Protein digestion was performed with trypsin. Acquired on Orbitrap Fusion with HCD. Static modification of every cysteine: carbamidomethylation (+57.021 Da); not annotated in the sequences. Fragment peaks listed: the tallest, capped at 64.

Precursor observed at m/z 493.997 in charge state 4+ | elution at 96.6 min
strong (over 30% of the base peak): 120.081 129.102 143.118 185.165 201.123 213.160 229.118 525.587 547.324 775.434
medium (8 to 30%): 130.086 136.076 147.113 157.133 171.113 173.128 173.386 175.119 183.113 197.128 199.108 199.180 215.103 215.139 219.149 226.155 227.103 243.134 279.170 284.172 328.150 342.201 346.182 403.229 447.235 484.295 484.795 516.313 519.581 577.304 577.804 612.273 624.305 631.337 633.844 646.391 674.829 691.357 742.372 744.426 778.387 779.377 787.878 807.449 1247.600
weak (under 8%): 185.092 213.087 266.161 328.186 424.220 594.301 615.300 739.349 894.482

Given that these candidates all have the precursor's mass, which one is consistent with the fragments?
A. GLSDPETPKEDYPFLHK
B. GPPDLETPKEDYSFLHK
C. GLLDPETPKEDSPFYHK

Answer: C
Matched b and y ions by option: 3 for A, 2 for B and 14 for C.

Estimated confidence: confident
Ion assignments: {"y_1": 147.113, "y_2": 284.172, "y_3": 447.235, "y_4": 594.301, "y_5": 691.357, "y_5 2+": 346.182, "y_6": 778.387, "y_10": 1247.600, "y_10 2+": 624.305, "y_11 2+": 674.829, "y_12 2+": 739.349, "y_13 2+": 787.878, "y_13 3+": 525.587, "b_2": 171.113, "y_1-H2O": 129.102, "y_1-NH3": 130.086, "y_2-H2O": 266.161, "y_10-H2O 2+": 615.300, "a_2": 143.118, "internal-PET": 328.150, "internal-LLD": 342.201, "imm. F": 120.081, "imm. Y": 136.076}